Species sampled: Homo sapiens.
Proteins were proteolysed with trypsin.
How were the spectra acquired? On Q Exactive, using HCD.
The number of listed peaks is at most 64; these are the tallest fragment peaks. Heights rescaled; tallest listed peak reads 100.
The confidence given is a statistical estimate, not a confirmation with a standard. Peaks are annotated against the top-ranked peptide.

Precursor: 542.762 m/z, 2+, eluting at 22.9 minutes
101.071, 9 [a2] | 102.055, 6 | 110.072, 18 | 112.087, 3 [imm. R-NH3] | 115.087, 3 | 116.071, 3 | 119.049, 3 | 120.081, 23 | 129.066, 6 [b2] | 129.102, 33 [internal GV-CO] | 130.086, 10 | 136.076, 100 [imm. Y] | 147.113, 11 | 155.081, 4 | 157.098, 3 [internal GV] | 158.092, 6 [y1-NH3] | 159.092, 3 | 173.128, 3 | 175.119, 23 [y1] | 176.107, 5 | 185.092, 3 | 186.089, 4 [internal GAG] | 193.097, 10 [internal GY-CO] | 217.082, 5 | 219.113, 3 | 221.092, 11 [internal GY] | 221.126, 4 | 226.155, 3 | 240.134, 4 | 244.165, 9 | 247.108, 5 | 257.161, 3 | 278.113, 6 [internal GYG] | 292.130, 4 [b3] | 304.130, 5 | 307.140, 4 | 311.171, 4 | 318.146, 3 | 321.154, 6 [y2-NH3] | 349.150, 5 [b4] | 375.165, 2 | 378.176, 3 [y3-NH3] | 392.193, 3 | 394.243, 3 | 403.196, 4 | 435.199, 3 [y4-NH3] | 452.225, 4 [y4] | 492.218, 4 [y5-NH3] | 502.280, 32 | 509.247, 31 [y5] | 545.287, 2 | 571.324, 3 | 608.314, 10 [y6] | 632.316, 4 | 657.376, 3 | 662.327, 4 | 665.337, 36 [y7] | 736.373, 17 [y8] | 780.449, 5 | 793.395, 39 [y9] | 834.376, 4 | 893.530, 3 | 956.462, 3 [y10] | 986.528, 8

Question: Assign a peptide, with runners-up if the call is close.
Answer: AGYGAGVGGGYR 0.99

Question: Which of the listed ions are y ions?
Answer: y1, y4, y5, y6, y7, y8, y9 and y10.

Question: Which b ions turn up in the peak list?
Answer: b2, b3 and b4.

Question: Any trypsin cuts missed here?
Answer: The peptide contains none.

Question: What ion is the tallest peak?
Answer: m/z 136.076 is assigned as imm. Y, that is, the immonium ion of tyrosine.